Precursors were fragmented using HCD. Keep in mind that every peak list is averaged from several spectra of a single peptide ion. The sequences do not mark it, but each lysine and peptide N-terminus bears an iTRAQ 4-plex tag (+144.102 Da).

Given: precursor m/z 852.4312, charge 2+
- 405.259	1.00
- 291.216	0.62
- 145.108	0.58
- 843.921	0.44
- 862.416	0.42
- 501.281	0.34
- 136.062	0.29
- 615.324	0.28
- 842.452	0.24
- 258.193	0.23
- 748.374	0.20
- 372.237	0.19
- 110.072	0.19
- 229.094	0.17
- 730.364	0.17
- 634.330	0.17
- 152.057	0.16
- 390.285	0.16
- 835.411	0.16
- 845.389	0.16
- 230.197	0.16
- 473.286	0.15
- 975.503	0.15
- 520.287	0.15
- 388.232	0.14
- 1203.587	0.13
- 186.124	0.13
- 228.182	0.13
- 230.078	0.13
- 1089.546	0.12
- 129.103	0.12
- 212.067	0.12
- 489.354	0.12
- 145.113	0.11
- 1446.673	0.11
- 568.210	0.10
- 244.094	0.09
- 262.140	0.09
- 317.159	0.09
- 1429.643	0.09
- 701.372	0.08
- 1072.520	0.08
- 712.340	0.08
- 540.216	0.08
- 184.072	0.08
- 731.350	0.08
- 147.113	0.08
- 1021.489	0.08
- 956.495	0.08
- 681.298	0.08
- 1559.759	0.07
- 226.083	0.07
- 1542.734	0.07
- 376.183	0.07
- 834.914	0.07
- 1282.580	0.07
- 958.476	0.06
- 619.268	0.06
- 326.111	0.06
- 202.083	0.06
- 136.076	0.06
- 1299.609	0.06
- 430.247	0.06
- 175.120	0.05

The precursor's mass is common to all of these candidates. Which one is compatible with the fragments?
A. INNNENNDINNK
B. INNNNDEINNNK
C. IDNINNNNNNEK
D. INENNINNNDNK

Answer D: INENNINNNDNK. Series b and y, matched ions: 8 for A, 6 for B, 3 for C and 17 for D.

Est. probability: 99%
Fragment annotation: y1 (291.216), y2 (405.259), y3 (520.287), y4 (634.330), y5 (748.374), y6 (862.416), y7 (975.503), y8 (1089.546), y9 (1203.587), y11 (1446.673), b1 (258.193), b2 (372.237), b3 (501.281), b4 (615.324), b6 (842.452), b7 (956.495), b10 (1299.609), y2-NH3 (388.232), y5-H2O (730.364), y5-NH3 (731.350), y6-NH3 (845.389), y7-NH3 (958.476), y8-NH3 (1072.520), y11-NH3 (1429.643), b5-NH3 (712.340), b10-NH3 (1282.580), a1 (230.197), a3 (473.286), prec-NH3²⁺ (843.921), internal ND-CO (202.083), internal NE-H2O (226.083), internal NN (229.094), internal ND (230.078), internal NE (244.094), whole tag (145.108)